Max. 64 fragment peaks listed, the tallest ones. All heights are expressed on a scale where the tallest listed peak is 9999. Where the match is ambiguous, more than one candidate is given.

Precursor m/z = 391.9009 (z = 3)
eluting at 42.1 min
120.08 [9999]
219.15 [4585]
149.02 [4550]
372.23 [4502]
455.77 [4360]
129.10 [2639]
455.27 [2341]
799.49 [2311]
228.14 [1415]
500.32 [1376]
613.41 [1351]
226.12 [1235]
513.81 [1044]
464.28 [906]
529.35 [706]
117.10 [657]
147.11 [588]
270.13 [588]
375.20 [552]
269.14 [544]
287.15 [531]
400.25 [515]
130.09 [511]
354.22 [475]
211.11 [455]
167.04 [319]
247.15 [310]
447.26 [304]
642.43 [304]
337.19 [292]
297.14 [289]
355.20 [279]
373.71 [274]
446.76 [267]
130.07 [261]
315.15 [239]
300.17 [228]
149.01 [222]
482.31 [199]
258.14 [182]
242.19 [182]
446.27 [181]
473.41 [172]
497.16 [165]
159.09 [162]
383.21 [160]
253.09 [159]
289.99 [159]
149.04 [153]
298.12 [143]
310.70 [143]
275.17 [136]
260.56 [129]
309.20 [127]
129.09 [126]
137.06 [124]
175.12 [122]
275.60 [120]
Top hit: FVQWLKPQK
P(correct): 99%
Mods: none
Molecular formula: C58H88N14O12
Theoretical neutral mass: 1172.6706 Da
Precursor mass error: +8.7 ppm
Intensity explained: 74%
From protein: DNA cross-link repair 1A protein (DCLRE1A, Q6PJP8)
Taxon: Homo sapiens
Neutral mass: 1172.681 Da
Residues the ladder does not order: none
Assignments:
Imm-F 120.08
y1-18 129.10
y1-17 130.09
y1 147.11
Imm-W 159.09
a2 219.15
int(PQ) 226.12
int(VQ) 228.14
int(LK) 242.19
b2 247.15
y2-17 258.14
y2 275.17
int(QW-28) 287.15
int(WL) 300.17
int(QW) 315.15
y3-18 354.22
y3-17 355.20
y3 372.23
b3 375.20
y6^2 400.25
y7-17^2 455.77
y7^2 464.28
y4-18 482.31
y4 500.32
y8^2 513.81
y5 613.41
y6 799.49

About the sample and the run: Organism: Homo sapiens. Protease: trypsin. Fragmentation by HCD.